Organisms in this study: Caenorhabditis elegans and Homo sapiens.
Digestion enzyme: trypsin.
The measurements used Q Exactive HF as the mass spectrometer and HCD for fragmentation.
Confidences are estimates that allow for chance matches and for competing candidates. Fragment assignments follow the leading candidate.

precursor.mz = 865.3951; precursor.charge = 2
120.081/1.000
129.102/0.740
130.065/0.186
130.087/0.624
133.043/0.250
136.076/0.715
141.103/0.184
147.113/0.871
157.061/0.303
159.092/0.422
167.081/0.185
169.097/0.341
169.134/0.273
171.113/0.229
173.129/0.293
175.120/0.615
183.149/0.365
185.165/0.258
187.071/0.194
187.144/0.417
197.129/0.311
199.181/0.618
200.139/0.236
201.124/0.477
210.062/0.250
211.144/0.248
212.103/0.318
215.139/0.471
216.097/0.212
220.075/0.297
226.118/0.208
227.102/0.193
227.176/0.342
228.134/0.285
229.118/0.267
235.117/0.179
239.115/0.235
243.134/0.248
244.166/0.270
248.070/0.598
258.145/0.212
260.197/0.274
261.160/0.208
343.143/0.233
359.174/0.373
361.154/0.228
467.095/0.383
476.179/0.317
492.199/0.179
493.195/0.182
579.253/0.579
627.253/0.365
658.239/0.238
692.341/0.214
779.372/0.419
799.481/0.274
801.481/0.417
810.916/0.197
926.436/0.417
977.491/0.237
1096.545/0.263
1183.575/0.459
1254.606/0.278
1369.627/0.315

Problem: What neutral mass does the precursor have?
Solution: Computed: 1728.776 Da. Method: (m/z − 1.00728) × 2.

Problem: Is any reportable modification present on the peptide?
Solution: Yes; carbamidomethylation on C1 and carbamidomethylation on C13.

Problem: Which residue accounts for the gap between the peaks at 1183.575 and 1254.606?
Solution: gap=71.031; residue=alanine (A); residue mass=71.037

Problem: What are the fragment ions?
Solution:
immonium F: 120.081
y1: 147.113
y1-H2O: 129.102
y1-NH3: 130.087
b2: 248.070
y5: 579.253
y11: 1183.575
y7: 779.372
y8: 926.436
b4: 476.179
y13: 1369.627
a2: 220.075
y12: 1254.606
y10: 1096.545
a1: 133.043
b3-H2O: 343.143
b3: 361.154
y6: 692.341
int(ASG): 216.097
y2-NH3: 258.145

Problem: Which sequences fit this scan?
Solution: C(cam)SLDASGLFSLGC(cam)SQK
ID confidence: 90%
Also possible: -

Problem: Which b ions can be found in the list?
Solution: b2, b3 and b4.

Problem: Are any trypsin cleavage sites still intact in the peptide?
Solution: No, none.

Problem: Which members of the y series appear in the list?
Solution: y1, y5, y6, y7, y8, y10, y11, y12 and y13.